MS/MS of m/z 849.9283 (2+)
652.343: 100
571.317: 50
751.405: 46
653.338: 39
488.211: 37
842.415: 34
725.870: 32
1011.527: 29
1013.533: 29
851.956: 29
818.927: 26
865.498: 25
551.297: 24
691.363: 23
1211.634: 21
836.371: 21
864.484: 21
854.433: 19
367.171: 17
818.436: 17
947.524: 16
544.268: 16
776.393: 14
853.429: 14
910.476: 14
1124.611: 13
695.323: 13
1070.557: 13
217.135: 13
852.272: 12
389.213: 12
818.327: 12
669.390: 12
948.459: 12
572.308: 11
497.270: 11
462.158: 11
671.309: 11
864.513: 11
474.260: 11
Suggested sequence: LMNESLM(ox)LVTALNPH 99%
Modifications: oxidation on M7
Cleavages seen: 8 of 14
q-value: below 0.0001
From protein: Fumarate hydratase, mitochondrial (FH, P07954)
Species: Homo sapiens
Explained peaks: a2 at 217.135 | y3 at 367.171 | b4 at 488.211 | y9-H2O++ at 497.270 | y5 at 551.297 | y6 at 652.343 | b6-NH3 at 671.309 | y7 at 751.405 | b7-NH3 at 818.327 | y8 at 864.484 | y9-CH4SO at 947.524 | b8 at 948.459 | y9 at 1011.527 | y10 at 1124.611 | y11 at 1211.634

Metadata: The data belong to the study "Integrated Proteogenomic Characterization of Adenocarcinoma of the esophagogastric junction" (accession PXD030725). Origin (species): Homo sapiens. Sample details: material: esophagogastric junction tissue. Enzyme used for proteolysis: trypsin. The instrument in this experiment was autoflex.